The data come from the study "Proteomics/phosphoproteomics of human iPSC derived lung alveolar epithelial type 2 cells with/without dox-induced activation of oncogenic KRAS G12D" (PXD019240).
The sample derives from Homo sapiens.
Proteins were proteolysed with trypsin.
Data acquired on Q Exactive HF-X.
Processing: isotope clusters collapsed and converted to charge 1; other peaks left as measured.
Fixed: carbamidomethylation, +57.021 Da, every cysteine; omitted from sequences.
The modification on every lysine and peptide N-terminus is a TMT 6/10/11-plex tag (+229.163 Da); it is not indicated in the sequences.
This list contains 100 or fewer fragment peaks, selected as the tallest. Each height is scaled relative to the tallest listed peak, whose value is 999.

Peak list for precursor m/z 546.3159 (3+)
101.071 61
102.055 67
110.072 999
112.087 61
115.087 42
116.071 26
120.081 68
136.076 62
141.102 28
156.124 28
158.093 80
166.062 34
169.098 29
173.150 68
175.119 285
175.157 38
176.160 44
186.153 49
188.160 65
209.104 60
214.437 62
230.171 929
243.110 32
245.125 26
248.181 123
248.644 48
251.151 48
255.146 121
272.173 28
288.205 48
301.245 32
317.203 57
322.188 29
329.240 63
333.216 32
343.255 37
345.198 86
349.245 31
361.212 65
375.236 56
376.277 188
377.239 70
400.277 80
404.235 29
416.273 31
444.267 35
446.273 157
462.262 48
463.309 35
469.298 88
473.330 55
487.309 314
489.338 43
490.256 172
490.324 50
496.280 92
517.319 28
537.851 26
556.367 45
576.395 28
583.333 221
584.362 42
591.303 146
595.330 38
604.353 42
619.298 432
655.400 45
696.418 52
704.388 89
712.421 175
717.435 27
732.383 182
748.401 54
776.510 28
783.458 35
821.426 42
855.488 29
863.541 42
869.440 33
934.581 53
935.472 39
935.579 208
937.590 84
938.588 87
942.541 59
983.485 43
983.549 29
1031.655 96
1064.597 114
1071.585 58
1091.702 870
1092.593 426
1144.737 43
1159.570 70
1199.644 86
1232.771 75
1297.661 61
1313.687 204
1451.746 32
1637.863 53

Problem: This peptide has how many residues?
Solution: 15 residues long.

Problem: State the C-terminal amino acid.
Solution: R, that is, arginine.

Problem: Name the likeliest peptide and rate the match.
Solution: VASPAGAGTLHALSR
ID confidence: 0.99

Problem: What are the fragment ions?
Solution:
| m/z | ion |
|---|---|
| 110.072 | immonium H |
| 112.087 | immonium R-NH3 |
| 158.093 | y1-NH3 |
| 175.119 | y1 |
| 230.171 | intact tag |
| 245.125 | y2-NH3 |
| 301.245 | a1 |
| 322.188 | int. LHA |
| 329.240 | b1 |
| 375.236 | y3 |
| 400.277 | b2 |
| 446.273 | y4 |
| 469.298 | b3-H2O |
| 487.309 | b3 |
| 556.367 | a4 |
| 583.333 | y5 |
| 584.362 | b4 |
| 655.400 | b5 |
| 696.418 | y6 |
| 712.421 | b6 |
| 783.458 | b7 |

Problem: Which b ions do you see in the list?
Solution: b1, b2, b3, b4, b5, b6 and b7.

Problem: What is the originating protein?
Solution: Guanine nucleotide exchange protein SMCR8 (SMCR8, Q8TEV9), residues 788 to 802.

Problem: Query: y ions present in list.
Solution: y1, y3, y4, y5 and y6.